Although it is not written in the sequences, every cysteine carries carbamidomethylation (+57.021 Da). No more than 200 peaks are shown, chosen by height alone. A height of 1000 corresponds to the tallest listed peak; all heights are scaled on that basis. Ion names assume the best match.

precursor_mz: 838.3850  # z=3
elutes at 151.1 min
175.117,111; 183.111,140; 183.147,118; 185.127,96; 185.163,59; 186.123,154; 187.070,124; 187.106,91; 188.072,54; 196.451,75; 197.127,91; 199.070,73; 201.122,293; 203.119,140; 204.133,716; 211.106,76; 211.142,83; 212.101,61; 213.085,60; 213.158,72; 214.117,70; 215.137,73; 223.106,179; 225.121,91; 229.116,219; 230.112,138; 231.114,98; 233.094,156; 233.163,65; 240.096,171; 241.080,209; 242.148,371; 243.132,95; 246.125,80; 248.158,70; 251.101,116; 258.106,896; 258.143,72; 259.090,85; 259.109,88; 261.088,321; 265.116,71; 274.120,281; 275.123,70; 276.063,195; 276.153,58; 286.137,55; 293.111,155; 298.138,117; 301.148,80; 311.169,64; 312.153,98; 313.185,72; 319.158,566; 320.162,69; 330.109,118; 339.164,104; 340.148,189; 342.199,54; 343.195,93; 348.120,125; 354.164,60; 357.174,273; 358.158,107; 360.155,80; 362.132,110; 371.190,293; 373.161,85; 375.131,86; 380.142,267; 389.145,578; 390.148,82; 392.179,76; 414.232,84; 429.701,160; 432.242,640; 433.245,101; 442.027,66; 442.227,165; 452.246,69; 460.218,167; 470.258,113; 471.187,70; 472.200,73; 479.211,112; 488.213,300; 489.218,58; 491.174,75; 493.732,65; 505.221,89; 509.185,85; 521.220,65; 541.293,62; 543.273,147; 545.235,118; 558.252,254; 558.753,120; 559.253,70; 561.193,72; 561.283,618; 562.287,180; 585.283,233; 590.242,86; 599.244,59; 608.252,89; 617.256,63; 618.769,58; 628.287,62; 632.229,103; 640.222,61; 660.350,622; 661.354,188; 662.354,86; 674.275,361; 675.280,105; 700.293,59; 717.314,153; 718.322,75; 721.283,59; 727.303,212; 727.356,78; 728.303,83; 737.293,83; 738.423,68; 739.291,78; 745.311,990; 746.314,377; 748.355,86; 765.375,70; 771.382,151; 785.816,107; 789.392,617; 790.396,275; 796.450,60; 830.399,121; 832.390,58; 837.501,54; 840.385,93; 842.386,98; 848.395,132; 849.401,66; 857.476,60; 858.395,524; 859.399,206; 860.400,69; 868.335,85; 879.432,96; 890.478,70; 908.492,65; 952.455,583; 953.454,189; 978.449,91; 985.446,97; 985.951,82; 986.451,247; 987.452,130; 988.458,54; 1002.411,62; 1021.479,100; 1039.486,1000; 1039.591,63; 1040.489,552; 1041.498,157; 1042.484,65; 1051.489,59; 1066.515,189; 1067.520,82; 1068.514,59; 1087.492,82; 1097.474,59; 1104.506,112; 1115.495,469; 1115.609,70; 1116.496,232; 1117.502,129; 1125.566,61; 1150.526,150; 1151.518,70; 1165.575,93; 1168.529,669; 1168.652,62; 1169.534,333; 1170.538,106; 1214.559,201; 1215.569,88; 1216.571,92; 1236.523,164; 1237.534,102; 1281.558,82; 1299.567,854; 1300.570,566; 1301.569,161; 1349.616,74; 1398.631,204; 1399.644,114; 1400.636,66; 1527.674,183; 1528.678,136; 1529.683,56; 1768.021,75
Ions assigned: 204.133 -> y2 +GK; 319.158 -> y3 +D; 432.242 -> y4 +L; 561.283 -> y5 +E; 660.350 -> y6 +V; 789.392 -> y7 +E; 952.455 -> y8 +Y; 1039.486 -> y9 +S; 1168.529 -> y10 +E; 1299.567 -> y11 +M; 1398.631 -> y12 +V; 1527.674 -> y13 +E; 274.120 -> b2 +LC; 389.145 -> b3 +D; 488.213 -> b4 +V; 545.235 -> b5 +G; 674.275 -> b6 +E; 745.311 -> b7 +A; 858.395 -> b8 +I; 986.451 -> b9 +Q; 1115.495 -> b10 +E; 1214.559 -> b11 +V; 186.123 -> y2-H2O; 187.106 -> y2-NH3; 301.148 -> y3-H2O; 414.232 -> y4-H2O; 543.273 -> y5-H2O; 771.382 -> y7-H2O; 1021.479 -> y9-H2O; 1150.526 -> y10-H2O; 1281.558 -> y11-H2O; 727.303 -> b7-H2O; 840.385 -> b8-H2O; 1097.474 -> b10-H2O; 246.125 -> a2; 460.218 -> a4; 717.314 -> a7; 830.399 -> a8; 1087.492 -> a10; 185.127 -> int. AI; 187.070 -> int. GE; 201.122 -> int. EV-CO; 203.119 -> int. VM-CO; 211.106 -> int. EV-H2O; 215.137 -> int. EL-CO; 223.106 -> int. SY-CO; 225.121 -> int. EL-H2O; 229.116 -> int. EV; 230.112 -> int. QE-CO; 231.114 -> int. VM; 233.094 -> int. ME-CO; 240.096 -> int. QE-H2O; 242.148 -> int. IQ; 243.132 -> int. EL; 251.101 -> int. SY; 258.106 -> int. QE; 261.088 -> int. ME; 265.116 -> int. YE-CO; 276.063 -> int. CD; 286.137 -> int. VGE; 293.111 -> int. YE; 313.185 -> int. AIQ; 330.109 -> int. MES-H2O; 339.164 -> int. QEV-H2O; 340.148 -> int. EVE-H2O; 342.199 -> int. VEL; 348.120 -> int. MES; 357.174 -> int. QEV; 358.158 -> int. EVE; 360.155 -> int. EVM; 362.132 -> int. ESY-H2O; 371.190 -> int. IQE; 375.131 -> int. CDV; 380.142 -> int. ESY; 392.179 -> int. YEV; 442.227 -> int. EAIQ; 470.258 -> int. IQEV; 479.211 -> int. SYEV; 509.185 -> int. ESYE; 521.220 -> int. YEVE; 259.109 -> int. QE 13C; 275.123 -> b2 13C; 320.162 -> y3 13C; 390.148 -> b3 13C; 433.245 -> y4 13C; 489.218 -> b4 13C; 562.287 -> y5 13C; 661.354 -> y6 13C; 662.354 -> y6 13C2; 675.280 -> b6 13C; 718.322 -> a7 13C; 728.303 -> b7-H2O 13C; 746.314 -> b7 13C; 790.396 -> y7 13C; 859.399 -> b8 13C; 860.400 -> b8 13C2; 953.454 -> y8 13C; 987.452 -> b9 13C; 988.458 -> b9 13C2; 1040.489 -> y9 13C; 1041.498 -> y9 13C2; 1116.496 -> b10 13C; 1117.502 -> b10 13C2; 1169.534 -> y10 13C; 1170.538 -> y10 13C2; 1215.569 -> b11 13C; 1216.571 -> b11 13C2; 1300.570 -> y11 13C; 1301.569 -> y11 13C2; 1399.644 -> y12 13C; 1400.636 -> y12 13C2; 1528.678 -> y13 13C; 1529.683 -> y13 13C2
Possible identities: {"LCDVGEAIQEVMESYEVELDGK": "99%"}
PTMs: only the fixed ones
Elemental formula: C106H169N25O41S2
Monoisotopic mass: 2512.1349 Da
Matched intensity: 77%
Bond coverage: 19 of 21
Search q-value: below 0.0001
Species: Sparus aurata
Neutral mass: 2512.133 Da
Order taken from the database: L1-C2, G21-K22

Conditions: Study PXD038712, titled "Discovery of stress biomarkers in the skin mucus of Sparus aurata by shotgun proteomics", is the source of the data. Taxon: Sparus aurata. Peptides were generated by digestion with trypsin. Instrument: Q Exactive.